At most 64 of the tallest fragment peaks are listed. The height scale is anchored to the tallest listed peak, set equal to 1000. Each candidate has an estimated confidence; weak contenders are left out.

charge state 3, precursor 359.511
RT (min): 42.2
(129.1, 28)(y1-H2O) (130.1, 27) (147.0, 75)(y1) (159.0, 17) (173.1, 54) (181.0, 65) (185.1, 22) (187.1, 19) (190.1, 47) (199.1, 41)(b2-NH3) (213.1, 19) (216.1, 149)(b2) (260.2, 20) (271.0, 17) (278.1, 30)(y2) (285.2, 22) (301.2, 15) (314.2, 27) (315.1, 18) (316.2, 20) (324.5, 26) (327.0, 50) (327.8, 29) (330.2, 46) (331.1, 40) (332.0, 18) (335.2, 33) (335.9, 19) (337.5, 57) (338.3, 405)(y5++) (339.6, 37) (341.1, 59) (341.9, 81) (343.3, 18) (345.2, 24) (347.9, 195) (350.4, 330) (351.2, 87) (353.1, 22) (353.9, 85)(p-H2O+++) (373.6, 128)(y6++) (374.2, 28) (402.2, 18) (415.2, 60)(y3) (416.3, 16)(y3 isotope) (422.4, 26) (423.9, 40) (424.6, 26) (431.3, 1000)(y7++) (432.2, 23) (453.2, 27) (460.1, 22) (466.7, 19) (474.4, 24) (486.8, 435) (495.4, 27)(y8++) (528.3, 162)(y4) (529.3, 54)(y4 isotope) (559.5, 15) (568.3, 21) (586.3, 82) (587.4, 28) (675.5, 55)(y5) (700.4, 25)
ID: SQDAFLHMK (confidence 99%)
PTMs: none
Molecular formula: C47H73N13O14S
Share of listed intensity explained: 49%
Bond coverage: 8 of 8
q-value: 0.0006
Protein: Quinol oxidase subunit 1 (qoxB, P34956)
Protein's organism: Bacillus subtilis
Residues the ladder does not order: none

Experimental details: Taxonomy: Bacillus subtilis subsp. subtilis str. 168. Recorded for this sample: strain: 168 trp+; material: cells; extract: Lys-C digest; method: LTQ Orbitrap Elite, CID. The technique used to fragment the peptides was CID. Low-resolution MS/MS; allow 0.5 m/z on fragment masses.